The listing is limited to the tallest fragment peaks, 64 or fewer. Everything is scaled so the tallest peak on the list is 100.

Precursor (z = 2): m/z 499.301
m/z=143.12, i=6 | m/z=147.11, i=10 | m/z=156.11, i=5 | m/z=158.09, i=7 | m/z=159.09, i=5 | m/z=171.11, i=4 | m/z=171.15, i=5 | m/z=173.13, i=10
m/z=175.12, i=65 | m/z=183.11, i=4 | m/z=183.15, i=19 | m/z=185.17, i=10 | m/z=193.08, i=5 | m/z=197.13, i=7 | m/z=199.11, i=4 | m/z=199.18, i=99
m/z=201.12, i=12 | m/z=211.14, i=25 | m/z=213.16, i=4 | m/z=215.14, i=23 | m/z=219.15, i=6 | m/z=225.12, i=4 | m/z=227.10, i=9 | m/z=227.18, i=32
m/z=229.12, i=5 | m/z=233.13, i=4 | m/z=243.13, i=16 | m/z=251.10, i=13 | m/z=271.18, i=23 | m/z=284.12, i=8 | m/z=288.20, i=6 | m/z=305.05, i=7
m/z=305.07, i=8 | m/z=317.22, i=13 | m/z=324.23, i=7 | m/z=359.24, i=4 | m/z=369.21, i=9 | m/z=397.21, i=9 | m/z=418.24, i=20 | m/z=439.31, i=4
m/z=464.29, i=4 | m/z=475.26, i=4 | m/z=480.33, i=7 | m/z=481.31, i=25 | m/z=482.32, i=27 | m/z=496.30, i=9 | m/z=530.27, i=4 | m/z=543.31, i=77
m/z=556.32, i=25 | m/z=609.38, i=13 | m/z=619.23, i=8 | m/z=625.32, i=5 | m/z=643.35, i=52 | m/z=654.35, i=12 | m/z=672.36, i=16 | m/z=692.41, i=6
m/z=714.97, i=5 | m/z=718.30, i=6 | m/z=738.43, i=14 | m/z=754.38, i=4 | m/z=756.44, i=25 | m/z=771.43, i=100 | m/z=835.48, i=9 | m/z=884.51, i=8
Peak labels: 147.11 y1 +K, 317.22 y3 +GI, 543.31 y5 +PE, 672.36 y6 +E, 771.43 y7 +V, 884.51 y8 +I, 227.18 b2 +LI, 654.35 y6-H2O, 199.18 a2, 284.12 internal PEG, 397.21 internal PEGI
Possible identities: {"LIVEPEGIK": "99%"}
PTMs: none
Formula: C46H80N10O14
Theoretical neutral mass: 996.5855 Da
Intensity explained: 39%
Bonds covered: 6 of 8
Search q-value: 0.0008
Observed mass: 996.587 Da
Stretches of unproven order: P5-E6, G7-I8

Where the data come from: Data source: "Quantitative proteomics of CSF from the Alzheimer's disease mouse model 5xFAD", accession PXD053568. The specimen is from Mus musculus. The sample: material: cerebrospinal fluid. Cleavage enzyme: trypsin. Data were collected with HCD fragmentation on Q Exactive HF.